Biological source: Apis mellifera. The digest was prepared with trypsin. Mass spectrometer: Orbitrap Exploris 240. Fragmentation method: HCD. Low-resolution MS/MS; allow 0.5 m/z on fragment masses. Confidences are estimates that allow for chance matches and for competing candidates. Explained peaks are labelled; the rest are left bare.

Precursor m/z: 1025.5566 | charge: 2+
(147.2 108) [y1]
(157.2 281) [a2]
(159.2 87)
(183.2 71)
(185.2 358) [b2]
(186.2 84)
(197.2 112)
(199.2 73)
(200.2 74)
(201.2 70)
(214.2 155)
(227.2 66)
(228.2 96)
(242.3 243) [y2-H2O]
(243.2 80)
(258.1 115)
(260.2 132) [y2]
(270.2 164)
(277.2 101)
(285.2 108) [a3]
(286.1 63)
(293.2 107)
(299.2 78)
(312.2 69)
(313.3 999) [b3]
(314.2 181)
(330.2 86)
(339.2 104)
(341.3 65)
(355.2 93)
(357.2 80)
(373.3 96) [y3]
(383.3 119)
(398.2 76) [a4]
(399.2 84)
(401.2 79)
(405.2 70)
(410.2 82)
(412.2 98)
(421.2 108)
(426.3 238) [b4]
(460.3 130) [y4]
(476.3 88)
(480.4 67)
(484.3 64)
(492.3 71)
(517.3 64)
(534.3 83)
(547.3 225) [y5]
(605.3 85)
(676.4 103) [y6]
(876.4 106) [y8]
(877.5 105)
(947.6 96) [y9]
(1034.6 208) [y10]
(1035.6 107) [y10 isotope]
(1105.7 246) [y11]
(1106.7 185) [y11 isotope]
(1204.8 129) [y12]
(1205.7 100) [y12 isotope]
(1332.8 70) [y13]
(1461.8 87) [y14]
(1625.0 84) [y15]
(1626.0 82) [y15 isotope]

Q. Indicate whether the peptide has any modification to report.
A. No, none to report.

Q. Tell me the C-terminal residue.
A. K, lysine.

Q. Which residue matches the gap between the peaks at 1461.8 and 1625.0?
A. Peak-to-peak difference 163.2; matches tyrosine (Y), residue mass 163.1.

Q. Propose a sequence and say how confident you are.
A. AIQIYEQVASASLESSLLK (prob. 0.99)

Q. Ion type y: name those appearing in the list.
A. y1, y2, y3, y4, y5, y6, y8, y9, y10, y11, y12, y13, y14 and y15.

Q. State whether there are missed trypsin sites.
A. No.

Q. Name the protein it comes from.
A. Alpha-soluble NSF attachment protein (552830, A0A7M7GZ79), residues 179 to 197.